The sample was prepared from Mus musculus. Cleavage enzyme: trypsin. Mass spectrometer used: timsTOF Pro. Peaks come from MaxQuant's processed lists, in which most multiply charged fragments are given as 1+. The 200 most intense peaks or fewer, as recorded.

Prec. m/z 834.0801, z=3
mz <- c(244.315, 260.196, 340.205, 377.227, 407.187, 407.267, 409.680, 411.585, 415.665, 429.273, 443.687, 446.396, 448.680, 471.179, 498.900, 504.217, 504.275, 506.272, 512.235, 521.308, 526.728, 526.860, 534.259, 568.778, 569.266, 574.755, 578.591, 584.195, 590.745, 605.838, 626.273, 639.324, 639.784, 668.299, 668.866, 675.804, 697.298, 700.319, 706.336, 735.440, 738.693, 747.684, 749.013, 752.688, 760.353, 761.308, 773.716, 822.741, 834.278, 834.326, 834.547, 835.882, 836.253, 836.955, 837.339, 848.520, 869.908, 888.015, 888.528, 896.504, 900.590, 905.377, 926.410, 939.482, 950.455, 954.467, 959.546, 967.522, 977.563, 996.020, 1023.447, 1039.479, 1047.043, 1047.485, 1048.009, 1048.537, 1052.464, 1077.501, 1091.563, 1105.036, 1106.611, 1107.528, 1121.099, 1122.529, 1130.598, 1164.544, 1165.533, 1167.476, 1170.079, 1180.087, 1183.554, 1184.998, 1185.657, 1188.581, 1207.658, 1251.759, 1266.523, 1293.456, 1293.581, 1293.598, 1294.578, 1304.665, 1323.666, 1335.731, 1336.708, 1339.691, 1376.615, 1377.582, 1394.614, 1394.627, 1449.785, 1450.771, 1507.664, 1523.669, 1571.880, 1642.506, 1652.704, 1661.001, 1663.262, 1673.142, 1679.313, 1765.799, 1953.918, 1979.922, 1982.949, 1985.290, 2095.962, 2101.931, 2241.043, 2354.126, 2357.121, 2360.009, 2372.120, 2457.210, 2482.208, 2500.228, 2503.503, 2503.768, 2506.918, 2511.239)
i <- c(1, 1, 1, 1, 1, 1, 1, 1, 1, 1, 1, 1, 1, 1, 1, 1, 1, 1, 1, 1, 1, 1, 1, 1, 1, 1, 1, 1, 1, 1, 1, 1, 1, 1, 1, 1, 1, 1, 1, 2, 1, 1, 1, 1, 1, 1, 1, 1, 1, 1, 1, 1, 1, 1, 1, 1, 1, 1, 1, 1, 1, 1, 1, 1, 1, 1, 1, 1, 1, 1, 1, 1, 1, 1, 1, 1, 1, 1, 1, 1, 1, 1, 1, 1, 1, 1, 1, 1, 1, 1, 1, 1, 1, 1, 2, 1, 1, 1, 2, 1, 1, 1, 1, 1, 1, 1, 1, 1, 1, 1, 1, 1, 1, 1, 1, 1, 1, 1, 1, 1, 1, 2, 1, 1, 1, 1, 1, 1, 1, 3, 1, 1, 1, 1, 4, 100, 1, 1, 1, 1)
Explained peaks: 260.196 [y2]; 407.267 [y3]; 521.308 [y4]; 735.440 [y5]; 848.520 [y6]; 977.563 [y7]; 1106.611 [y8]; 1207.658 [y9]; 1336.708 [y10]; 1449.785 [y11]; 939.482 [y15^2]; 1105.036 [y18^2]; 2372.120 [y19]; 1164.544 [b10]; 1293.581 [b11]; 1394.627 [b12]; 1523.669 [b13]; 1652.704 [b14]; 1765.799 [b15]; 1979.922 [b16]; 1047.485 [b17^2]; 2241.043 [b18]; 2354.126 [b19]; 415.665 [b7-NH3^2]; 443.687 [b8-H2O^2]; 1376.615 [b12-H2O]; 2500.228 [prec]; 1294.578 [b11 M+1]
Shortlist:
  KYDTDHSGFIETEELK(+86.04)NFLK (prob. 0.40)
  something else (prob. 0.60)
Measured neutral mass: 2499.218 Da